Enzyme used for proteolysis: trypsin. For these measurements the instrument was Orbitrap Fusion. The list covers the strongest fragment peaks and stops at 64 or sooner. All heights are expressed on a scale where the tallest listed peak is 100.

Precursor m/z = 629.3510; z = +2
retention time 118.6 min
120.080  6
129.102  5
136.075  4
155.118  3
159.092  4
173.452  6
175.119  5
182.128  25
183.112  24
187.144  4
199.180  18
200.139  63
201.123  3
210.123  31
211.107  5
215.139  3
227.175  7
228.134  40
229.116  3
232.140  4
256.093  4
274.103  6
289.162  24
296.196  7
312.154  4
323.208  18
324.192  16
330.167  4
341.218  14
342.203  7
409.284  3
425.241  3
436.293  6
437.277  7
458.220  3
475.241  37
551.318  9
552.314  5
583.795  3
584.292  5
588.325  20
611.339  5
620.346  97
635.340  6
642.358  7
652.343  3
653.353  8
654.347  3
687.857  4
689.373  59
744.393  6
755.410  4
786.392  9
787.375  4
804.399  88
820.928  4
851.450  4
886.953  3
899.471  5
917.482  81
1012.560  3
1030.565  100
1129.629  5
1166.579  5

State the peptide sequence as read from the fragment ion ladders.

A neutral mass of 1256.687 Da follows from the precursor at m/z 629.3510 with charge 2+.

y series, C-terminal residue first, counted from water plus a proton (19.018):
y1 175.119: +156.101 = R
y2 232.140: +57.021 = G
y3 289.162: +57.022 = G
y4 475.241: +186.079 = W
y5 588.325: +113.084 = L/I
y6 689.373: +101.048 = T
y7 804.399: +115.026 = D
y8 917.482: +113.083 = L/I
y9 1030.565: +113.083 = L/I
y10 1129.629: +99.064 = V
The whole peptide (MH+) lies 128.07 above the last y ion, matching Q

Beginning at a proton (1.007), read the b ions from the N-terminus:
b2 228.134: +227.127 = maybe A + R, or L/I + N, or Q + V; order not shown
b3 341.218: +113.084 = L/I

The spectrum matches QVILDTLWGGR, whose calculated mass is 1256.688 Da. These steps cannot tell L from I.

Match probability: 99%
Fragment matches: imm W (159.092), y1 (175.119), internal-TL-CO (187.144), internal-IL-CO (199.180), a2 (200.139), internal-LD-CO (201.123), b2-H2O (210.123), b2-NH3 (211.107), internal-TL (215.139), internal-IL (227.175), b2 (228.134), internal-LD (229.116), y2 (232.140), y3 (289.162), internal-LDT-H2O (312.154), b3-H2O (323.208), b3-NH3 (324.192), internal-LDT (330.167), b3 (341.218), internal-ILD (342.203), b4-H2O (436.293), b4-NH3 (437.277), y4 (475.241), b5-H2O (551.318), y5 (588.325), p-H2O 2+ (620.346), b6-NH3 (653.353), y6 (689.373), y7-H2O (786.392), y7-NH3 (787.375), y7 (804.399), y8-H2O (899.471), y8 (917.482), y9-H2O (1012.560), y9 (1030.565), y10 (1129.629)